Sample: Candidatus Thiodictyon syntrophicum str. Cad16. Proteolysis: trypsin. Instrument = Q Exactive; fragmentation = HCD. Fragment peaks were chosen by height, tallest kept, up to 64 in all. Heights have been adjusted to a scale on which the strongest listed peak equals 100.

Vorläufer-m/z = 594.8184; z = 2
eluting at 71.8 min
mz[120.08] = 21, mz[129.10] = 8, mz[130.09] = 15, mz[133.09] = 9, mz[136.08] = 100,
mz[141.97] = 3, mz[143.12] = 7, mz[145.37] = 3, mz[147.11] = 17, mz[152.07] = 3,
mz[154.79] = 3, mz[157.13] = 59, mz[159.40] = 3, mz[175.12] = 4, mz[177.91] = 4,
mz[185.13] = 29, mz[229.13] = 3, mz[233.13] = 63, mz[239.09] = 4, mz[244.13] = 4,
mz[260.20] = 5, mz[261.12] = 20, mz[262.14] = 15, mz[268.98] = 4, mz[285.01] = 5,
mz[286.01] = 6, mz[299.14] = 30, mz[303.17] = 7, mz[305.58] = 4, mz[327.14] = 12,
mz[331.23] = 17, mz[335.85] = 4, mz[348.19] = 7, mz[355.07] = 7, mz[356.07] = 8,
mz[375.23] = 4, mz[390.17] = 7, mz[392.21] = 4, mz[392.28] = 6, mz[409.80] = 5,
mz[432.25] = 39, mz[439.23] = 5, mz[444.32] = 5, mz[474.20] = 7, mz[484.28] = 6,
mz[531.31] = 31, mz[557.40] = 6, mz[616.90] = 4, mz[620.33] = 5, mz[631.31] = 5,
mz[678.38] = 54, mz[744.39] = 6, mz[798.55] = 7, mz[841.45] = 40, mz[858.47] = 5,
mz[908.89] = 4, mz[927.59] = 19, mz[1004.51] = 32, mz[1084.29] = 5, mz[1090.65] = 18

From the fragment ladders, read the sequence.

Precursor m/z = 594.8184, charge = 2+, neutral mass = 1187.622 Da.

y ladder from the C-terminus, baseline water + proton = 19.018:
y1 147.11: +128.09 = K
y2 262.14: +115.03 = D
y3 375.23: +113.09 = L/I
y4 432.25: +57.02 = G
y5 531.31: +99.06 = V
y6 678.38: +147.07 = F
y7 841.45: +163.07 = Y
y8 1004.51: +163.06 = Y
Remainder from the last y ion to MH+: 184.12 = perhaps A + L/I (order unknown)

b ions read from the N-terminal end; the starting point is a proton (1.007):
b2 185.13: +184.12 = perhaps A + L/I (order unknown)
b3 348.19: +163.06 = Y

From these steps alone: [gap 184.12]YYFVGLDK. Read L as L or I.

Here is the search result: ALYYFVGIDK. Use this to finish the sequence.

- AL: calculated 184.121, observed 184.12
Total: 1187.623 Da calculated, 1187.622 Da from the precursor.

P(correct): 99%
Assigned peaks: 147.11 y1 | 262.14 y2 | 375.23 y3 | 432.25 y4 | 531.31 y5 | 678.38 y6 | 841.45 y7 | 1004.51 y8 | 185.13 b2 | 348.19 b3 | 129.10 y1-H2O | 130.09 y1-NH3 | 244.13 y2-H2O | 157.13 a2 | 299.14 int. YY-CO | 327.14 int. YY | 474.20 int. YYF | 120.08 F immonium | 136.08 Y immonium